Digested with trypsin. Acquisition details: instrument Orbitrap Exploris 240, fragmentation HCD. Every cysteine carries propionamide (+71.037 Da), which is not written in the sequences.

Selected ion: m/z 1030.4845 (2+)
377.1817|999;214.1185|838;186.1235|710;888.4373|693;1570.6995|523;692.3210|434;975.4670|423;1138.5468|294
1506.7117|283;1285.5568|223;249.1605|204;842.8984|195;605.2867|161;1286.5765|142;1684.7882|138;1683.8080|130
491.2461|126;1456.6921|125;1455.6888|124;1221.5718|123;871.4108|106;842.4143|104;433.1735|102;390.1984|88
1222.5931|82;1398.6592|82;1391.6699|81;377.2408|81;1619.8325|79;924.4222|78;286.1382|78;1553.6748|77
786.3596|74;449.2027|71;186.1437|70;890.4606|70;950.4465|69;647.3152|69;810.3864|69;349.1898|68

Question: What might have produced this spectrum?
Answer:
#1 NVYIN[+0.9840]GIM[+15.9949]YSPVSNTNEK	0.99

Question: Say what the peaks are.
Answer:
  186.1235 a2
  214.1185 b2
  286.1382 int(IN[+0.9840]G)
  349.1898 a3
  377.1817 b3
  390.1984 y3
  433.1735 int(N[+0.9840]GIM[+15.9949])
  449.2027 int(YIN[+0.9840]G)
  491.2461 y4
  605.2867 b5
  692.3210 y6
  842.4143 y15²⁺
  871.4108 y8-NH3
  888.4373 y8
  975.4670 y9
  1138.5468 y10
  1221.5718 y11-CH4SO
  1285.5568 y11
  1398.6592 y12
  1455.6888 b13
  1456.6921 b13 iso1
  1506.7117 y14-CH4SO
  1553.6748 y14-NH3
  1570.6995 y14
  1683.8080 y15

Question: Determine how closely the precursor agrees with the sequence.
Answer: The deviation from the calculated m/z of 1030.4857 is -1.2 ppm.

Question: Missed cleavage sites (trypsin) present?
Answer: No, none.

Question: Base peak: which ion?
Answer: The ion b3 accounts for m/z 377.1817: the first 3 residues (NVY), charge 1+.